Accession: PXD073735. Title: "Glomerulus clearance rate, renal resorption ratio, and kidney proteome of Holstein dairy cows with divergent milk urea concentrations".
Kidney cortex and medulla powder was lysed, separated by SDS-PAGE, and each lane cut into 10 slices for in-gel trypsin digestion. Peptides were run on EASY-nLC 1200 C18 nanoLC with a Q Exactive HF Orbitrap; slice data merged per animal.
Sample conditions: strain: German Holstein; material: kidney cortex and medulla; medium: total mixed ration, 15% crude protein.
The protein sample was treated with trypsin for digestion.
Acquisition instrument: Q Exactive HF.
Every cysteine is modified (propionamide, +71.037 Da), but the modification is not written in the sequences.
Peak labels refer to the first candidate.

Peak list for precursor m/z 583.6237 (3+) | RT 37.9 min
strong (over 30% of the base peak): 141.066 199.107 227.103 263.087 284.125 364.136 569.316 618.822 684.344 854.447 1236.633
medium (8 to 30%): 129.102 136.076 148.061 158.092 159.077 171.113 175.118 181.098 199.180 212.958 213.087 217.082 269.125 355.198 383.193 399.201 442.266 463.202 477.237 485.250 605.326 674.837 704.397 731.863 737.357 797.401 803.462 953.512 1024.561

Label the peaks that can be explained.
y_8+ = 854.447, b_2-H2O+ = 141.066, y_12++ = 618.822, y_12+ = 1236.633, internal-PE = 227.103, y_6+ = 684.344, internal-PDA = 284.125, y_5+ = 569.316, internal-PE-CO = 199.107, internal-PD = 213.087, b_3-H2O+ = 269.125, internal-PDAV = 383.193, y_10+ = 1024.561, y_9+ = 953.512, y_1+ = 175.118, y_14++ = 731.863, y_1-NH3+ = 158.092, y_13-NH3++ = 674.837, b_2+ = 159.077, internal-AV = 171.113

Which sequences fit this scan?
GTQPEPDAVGLDSGHIR [near certain]